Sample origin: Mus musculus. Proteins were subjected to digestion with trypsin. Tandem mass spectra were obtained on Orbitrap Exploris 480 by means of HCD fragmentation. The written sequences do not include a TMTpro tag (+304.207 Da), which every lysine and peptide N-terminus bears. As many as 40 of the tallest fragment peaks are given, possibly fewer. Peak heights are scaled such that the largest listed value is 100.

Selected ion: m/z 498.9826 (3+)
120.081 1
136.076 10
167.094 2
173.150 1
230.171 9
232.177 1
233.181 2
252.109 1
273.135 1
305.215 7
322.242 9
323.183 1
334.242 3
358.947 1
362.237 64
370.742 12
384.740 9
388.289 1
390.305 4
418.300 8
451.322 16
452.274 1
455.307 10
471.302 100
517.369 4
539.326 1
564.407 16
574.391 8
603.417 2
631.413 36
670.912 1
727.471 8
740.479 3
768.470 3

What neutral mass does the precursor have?
A neutral mass of 1493.926 Da follows from (m/z − 1.00728) × 3.

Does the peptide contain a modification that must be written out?
Negative.

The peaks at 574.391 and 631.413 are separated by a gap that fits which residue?
Here the gap is 57.022, a match for glycine (G) with its residue mass of 57.021.

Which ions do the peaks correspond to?
136.076 Imm-Y | 252.109 int(GGH) | 305.215 tag ion | 384.740 b(5) 2+ | 390.305 a(1) | 418.300 b(1) | 451.322 y(1) | 517.369 b(2) | 539.326 y(7) 2+ | 564.407 y(2) | 574.391 b(3) | 603.417 a(4) | 631.413 b(4) | 727.471 y(3) | 740.479 a(5) | 768.470 b(5)

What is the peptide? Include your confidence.
IVGGHYLK (confidence 0.99)